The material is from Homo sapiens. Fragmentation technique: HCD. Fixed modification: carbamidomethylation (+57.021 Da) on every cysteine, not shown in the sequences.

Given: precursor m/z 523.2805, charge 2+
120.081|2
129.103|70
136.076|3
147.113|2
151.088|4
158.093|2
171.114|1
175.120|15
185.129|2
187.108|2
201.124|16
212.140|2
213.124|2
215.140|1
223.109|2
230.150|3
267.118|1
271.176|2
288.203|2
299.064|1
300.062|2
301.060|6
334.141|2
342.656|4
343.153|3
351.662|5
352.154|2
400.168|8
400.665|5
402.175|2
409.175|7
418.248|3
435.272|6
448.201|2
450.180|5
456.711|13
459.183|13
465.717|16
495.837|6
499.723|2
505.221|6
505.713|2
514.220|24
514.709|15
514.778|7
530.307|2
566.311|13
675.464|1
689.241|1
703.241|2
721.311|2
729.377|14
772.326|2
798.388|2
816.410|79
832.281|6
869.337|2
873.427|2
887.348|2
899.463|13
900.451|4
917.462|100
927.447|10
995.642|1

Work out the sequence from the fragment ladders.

Precursor record: m/z 523.2805 | charge 2+ | neutral mass 1044.546 Da.

The y ladder begins at 19.018 (water plus a proton) and is read from the C-terminus:
y1 175.120: +156.102 = R
y2 288.203: +113.083 = L/I
y3 435.272: +147.069 = F
y4 566.311: +131.039 = M
y5 729.377: +163.066 = Y
y6 816.410: +87.033 = S
y7 917.462: +101.052 = T
Going from the last y ion to the whole peptide (MH+): 128.09 = K

The match is KTSYMFLR (calculated mass 1044.543 Da). Telling L from I takes more than these masses.

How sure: almost certain, 99%
Annotation:
175.120,y1
288.203,y2
435.272,y3
566.311,y4
729.377,y5
816.410,y6
917.462,y7
230.150,b2
158.093,y1-NH3
271.176,y2-NH3
418.248,y3-NH3
798.388,y6-H2O
212.140,b2-H2O
213.124,b2-NH3
120.081,immonium F
136.076,immonium Y